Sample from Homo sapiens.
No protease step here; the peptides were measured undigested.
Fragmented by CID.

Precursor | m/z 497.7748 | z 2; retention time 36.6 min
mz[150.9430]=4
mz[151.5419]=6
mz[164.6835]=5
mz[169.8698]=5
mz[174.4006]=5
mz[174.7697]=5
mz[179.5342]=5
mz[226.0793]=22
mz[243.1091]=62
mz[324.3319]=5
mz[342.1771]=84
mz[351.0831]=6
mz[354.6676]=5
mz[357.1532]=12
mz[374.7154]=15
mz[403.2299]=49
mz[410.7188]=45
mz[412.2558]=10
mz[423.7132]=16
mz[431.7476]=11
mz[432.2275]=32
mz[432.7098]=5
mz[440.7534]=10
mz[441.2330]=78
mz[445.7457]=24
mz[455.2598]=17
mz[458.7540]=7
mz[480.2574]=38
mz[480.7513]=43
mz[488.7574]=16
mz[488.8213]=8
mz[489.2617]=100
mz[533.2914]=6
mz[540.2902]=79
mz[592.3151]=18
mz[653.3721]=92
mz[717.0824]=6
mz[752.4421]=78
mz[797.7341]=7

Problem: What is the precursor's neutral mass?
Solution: (m/z − 1.00728) × 2 = 993.535 Da.

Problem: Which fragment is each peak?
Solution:
prec-NH3²⁺	489.26
y5	653.37
b3	342.18
y4	540.29
y6	752.44
b2	243.11
y3	403.23
b7²⁺	432.23
b2-NH3	226.08
b5	592.32
b4	455.26
b7-NH3²⁺	423.71
b6²⁺	374.72
y7-H2O²⁺	431.75
y7²⁺	440.75

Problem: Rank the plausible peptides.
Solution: NQVIHRDI
ID confidence: 99%

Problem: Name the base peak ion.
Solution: The m/z 489.2617 peak is prec-NH3²⁺, meaning the whole peptide after loss of ammonia.

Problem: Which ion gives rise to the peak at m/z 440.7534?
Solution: m/z 440.7534 is identified as y7²⁺, representing the last 7 residues (QVIHRDI), charge 2+.